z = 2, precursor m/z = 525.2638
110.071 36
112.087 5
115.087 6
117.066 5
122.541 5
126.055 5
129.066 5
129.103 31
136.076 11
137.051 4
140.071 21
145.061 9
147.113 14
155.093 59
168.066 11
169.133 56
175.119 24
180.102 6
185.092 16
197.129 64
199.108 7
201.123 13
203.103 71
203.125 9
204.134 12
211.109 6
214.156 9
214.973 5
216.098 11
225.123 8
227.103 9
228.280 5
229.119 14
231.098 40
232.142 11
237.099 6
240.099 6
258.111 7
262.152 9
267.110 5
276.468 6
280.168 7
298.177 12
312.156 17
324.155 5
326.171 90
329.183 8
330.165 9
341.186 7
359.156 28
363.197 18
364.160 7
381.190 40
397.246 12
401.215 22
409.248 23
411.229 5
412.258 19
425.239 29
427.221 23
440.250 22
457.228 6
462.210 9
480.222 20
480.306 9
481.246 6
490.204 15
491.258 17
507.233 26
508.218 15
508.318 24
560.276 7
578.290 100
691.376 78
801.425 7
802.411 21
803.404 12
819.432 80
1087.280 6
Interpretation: TEQLSQTSR
Estimated confidence: 99%
Mods: none; Chemical formula: C41H72N14O18; Theoretical neutral mass: 1048.5149 Da; Matched intensity: 35%; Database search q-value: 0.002; Cleavage: one end was not made by the enzyme; Stretches of unproven order: T1-E2
Assignments: 578.290 is y5, 819.432 is y7, 691.376 is y6, 203.103 is a2, 231.098 is b2, 359.156 is b3, 175.119 is y1, 401.215 is y7-H2O 2+, 802.411 is y7-NH3, 363.197 is y3, 491.258 is y4, 262.152 is y2, 329.183 is int. QLS, 560.276 is y5-H2O, 801.425 is y7-H2O, 112.087 is immonium R-NH3

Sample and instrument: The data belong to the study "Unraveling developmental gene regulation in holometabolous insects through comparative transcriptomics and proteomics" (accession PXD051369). The sample was prepared from Bombyx mori. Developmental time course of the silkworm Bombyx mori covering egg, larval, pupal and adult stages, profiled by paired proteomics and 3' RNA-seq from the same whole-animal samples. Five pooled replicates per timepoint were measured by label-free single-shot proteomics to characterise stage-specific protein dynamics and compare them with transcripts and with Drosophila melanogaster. Sample conditions: material: whole animal; time: egg, freshly laid (white); stage: egg. Proteins were cut into peptides with trypsin. For these measurements the instrument was Orbitrap Exploris 480 and fragmentation was done by HCD.